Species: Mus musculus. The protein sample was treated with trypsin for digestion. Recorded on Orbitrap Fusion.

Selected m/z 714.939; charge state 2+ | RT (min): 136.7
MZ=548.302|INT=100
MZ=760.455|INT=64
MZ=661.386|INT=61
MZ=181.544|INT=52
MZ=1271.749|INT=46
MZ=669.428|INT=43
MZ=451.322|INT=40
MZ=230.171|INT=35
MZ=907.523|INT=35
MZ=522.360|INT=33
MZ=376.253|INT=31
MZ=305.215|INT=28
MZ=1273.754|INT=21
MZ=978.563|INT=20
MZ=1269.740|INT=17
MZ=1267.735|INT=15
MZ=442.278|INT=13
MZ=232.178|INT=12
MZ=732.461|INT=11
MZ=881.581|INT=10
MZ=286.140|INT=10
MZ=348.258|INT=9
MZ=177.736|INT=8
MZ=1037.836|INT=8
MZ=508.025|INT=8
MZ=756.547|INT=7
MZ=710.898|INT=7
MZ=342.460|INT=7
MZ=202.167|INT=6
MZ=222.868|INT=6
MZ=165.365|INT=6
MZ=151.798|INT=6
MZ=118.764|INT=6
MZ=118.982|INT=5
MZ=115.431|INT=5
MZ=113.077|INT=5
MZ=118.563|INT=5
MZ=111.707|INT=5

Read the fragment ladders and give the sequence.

At charge 2+, a precursor m/z of 714.939 gives a neutral mass of 1427.863 Da.

y ladder, read from the C-terminal end, beginning with water plus a proton (19.018):
y1 451.322: +432.304 = K(+304.21)
y2 522.360: +71.038 = A
y3 669.428: +147.068 = F
y5 881.581: +212.153 = possibly L/I + V
Taking the last y ion from MH+ leaves 547.29 = possibly D + Q, or E + N, or G + W, after taking off the terminal +304.21

From a start of one proton (1.007), the b ions read from the N-terminal end:
b1 376.253: +375.246 = A with the terminal +304.21
b3 548.302: +172.049 = possibly D + G
b4 661.386: +113.084 = L/I
b5 760.455: +99.069 = V
b6 907.523: +147.068 = F
b7 978.563: +71.040 = A
Between the last b ion and the whole peptide (MH+ - H2O): 432.30 = K(+304.21)

Together the steps give [TMTpro]-A{172.049}LVFAK[TMTpro], with each open stretch written as its mass. Read L as L or I.

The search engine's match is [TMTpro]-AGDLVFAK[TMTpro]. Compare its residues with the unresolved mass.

172.049 Da is GD, whose residues add up to 172.048.
Whole peptide: calculated 1427.863 Da, measured 1427.863.

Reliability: confident
Assigned peaks: 286.140 internal GDL, 305.215 cleaved tag, 348.258 a1, 376.253 b1, 451.322 y1, 522.360 y2, 548.302 b3, 661.386 b4, 669.428 y3, 732.461 a5, 760.455 b5, 881.581 y5, 907.523 b6, 978.563 b7